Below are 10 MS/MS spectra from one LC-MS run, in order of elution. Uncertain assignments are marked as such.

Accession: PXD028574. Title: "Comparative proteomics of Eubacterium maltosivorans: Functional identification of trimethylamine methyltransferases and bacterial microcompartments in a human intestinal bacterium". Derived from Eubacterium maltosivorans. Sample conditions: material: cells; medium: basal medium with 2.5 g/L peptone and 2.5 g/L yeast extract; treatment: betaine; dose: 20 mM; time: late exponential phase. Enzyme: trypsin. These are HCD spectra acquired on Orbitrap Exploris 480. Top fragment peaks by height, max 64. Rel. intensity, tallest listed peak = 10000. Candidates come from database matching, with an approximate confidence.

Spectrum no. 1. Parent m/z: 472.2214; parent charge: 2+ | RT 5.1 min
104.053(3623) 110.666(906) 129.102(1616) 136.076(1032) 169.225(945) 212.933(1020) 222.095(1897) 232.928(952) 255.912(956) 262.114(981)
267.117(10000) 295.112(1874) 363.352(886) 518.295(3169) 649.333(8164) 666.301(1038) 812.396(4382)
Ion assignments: Imm-M at 104.053; y1-H2O at 129.102; Imm-Y at 136.076; a2 at 267.117; b2 at 295.112; y5 at 518.295; y6 at 649.333; y7 at 812.396
Proposed sequence: MYMGGKEK
Match confidence: 0.90
From protein: Serine--tRNA ligase (CPZ25_006540, A0A4P9C692)
Species: Eubacterium maltosivorans

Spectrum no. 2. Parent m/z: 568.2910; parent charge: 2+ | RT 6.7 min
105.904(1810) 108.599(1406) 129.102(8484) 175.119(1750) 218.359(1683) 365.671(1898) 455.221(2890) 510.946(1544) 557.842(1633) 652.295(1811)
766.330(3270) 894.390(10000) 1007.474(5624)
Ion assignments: y1 at 175.119; y6 at 652.295; y7 at 766.330; y8 at 894.390; y9 at 1007.474
Proposed sequence: KIQNMGGTMR
Match confidence: 0.99
From protein: CTP synthase (pyrG, A0A4P9CAG8)
Species: Eubacterium maltosivorans

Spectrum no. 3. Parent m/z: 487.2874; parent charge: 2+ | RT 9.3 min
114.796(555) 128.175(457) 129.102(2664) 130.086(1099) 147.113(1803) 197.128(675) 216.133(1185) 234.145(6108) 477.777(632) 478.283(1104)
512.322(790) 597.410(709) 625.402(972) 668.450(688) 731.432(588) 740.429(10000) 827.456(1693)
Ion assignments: y1-H2O at 129.102; y1-NH3 at 130.086; y1 at 147.113; y2-H2O at 216.133; y2 at 234.145; parent-H2O²⁺ at 478.283; b4 at 512.322; a5 at 597.410; b5 at 625.402; b6 at 740.429; b7 at 827.456
Proposed sequence: IRELIDSK
Match confidence: 0.85
Not ruled out: LRELLDSK [0.10]
These differ only by I and L, which have the same mass.

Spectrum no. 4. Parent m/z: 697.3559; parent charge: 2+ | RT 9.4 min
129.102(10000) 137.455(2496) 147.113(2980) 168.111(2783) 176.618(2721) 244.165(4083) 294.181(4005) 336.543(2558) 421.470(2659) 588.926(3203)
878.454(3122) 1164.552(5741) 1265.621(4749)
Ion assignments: y1-H2O at 129.102; y1 at 147.113; y2 at 294.181; y10 at 1164.552; y11 at 1265.621
Proposed sequence: KTTNADNINQFK
Match confidence: 0.90
From protein: Trimethylamine methyltransferase (CPZ25_014380, A0A4P9CA32)
Species: Eubacterium maltosivorans

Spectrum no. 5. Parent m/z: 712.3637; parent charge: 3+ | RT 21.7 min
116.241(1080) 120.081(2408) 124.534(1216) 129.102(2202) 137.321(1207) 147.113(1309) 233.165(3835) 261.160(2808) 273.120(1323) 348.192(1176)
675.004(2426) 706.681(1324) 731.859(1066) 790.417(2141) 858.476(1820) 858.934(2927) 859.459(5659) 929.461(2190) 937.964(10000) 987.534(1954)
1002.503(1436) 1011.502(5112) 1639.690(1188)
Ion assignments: Imm-F at 120.081; y1-H2O at 129.102; y1 at 147.113; a2 at 233.165; b2 at 261.160; b3 at 348.192; parent-NH3³⁺ at 706.681; y7 at 790.417; y15²⁺ at 858.934; b17²⁺ at 929.461; y17²⁺ at 937.964; y18-H2O²⁺ at 1002.503; y18²⁺ at 1011.502
Proposed sequence: IFSAPERSEEAKGEIVNMK
Match confidence: 0.90
From protein: Electron transfer flavoprotein subunit alpha (CPZ25_002240, A0A4P9C4F4)
Species: Eubacterium maltosivorans

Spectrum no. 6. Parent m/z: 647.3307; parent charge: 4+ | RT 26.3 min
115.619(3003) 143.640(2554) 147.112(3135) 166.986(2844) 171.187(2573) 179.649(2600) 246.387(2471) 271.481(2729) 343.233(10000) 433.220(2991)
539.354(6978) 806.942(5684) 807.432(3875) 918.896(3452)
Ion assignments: y1 at 147.112; y3 at 343.233; y5 at 539.354; y15²⁺ at 806.942
Proposed sequence: SQQKCEAAQAAGRFDDEIVPVPVK
Match confidence: 0.60

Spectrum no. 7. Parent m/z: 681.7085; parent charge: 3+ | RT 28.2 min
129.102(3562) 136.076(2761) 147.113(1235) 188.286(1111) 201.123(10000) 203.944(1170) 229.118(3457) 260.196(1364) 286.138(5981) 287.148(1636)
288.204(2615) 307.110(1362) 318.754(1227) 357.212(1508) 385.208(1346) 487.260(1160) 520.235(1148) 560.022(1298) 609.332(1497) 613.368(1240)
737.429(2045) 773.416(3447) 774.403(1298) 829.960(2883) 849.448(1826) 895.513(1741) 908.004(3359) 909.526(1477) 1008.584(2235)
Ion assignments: y1-H2O at 129.102; Imm-Y at 136.076; y1 at 147.113; a2 at 201.123; b2 at 229.118; y2 at 260.196; b3 at 286.138; y3-H2O at 357.212; b4 at 385.208; y6 at 737.429; y14²⁺ at 773.416; y15²⁺ at 829.960; y17²⁺ at 908.004; y9 at 1008.584
Proposed sequence: DLGVITSYSVIASPHKDIK
Match confidence: 0.99
From protein: Propanediol utilization protein (CPZ25_010650, A0A4P9CF95)
Species: Eubacterium maltosivorans

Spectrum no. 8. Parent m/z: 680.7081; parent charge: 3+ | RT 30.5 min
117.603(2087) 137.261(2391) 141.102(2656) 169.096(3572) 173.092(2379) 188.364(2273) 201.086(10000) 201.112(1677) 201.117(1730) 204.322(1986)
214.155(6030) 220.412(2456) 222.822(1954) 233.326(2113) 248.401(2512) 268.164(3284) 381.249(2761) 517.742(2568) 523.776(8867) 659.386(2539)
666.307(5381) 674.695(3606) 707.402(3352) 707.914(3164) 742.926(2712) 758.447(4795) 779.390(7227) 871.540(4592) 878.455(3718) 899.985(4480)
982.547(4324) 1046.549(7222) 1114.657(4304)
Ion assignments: a2 at 214.155; y5 at 659.386; b7-H2O at 666.307; parent-H2O³⁺ at 674.695; y13²⁺ at 707.402; y14²⁺ at 742.926; y6 at 758.447; b8-H2O at 779.390; y7 at 871.540; y17²⁺ at 899.985; y10 at 1114.657
Proposed sequence: QIAENAGLEGSVIVNELRK
Match confidence: 0.90
From protein: Chaperonin GroEL (groL, A0A4P9CBZ7)
Species: Eubacterium maltosivorans

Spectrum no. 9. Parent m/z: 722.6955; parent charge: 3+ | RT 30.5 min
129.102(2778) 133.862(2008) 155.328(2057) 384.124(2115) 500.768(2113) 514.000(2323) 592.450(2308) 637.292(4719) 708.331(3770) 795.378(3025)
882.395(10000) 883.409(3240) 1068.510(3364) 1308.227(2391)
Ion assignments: y5 at 637.292; y6 at 708.331; y7 at 795.378; y8 at 882.395; y10 at 1068.510
Proposed sequence: IKVTEIDCPVSVSSAFEGER
Match confidence: 0.90
From protein: CO-methylating acetyl-CoA synthase (cdhC, A0A4P9CC37)
Species: Eubacterium maltosivorans

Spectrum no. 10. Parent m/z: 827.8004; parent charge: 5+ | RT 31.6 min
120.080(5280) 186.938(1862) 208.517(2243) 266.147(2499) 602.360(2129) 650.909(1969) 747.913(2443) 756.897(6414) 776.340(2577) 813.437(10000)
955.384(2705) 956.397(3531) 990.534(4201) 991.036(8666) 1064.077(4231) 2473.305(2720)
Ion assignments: Imm-F at 120.080; b13²⁺ at 756.897; y14²⁺ at 776.340; b14²⁺ at 813.437; y17²⁺ at 955.384; b18²⁺ at 990.534; b18²⁺ M+1 at 991.036; b19²⁺ at 1064.077
Proposed sequence: EILRPVNRFEGNSIPVSAFVDNEDGTYM(ox)AGSSAYEKR
Match confidence: 0.60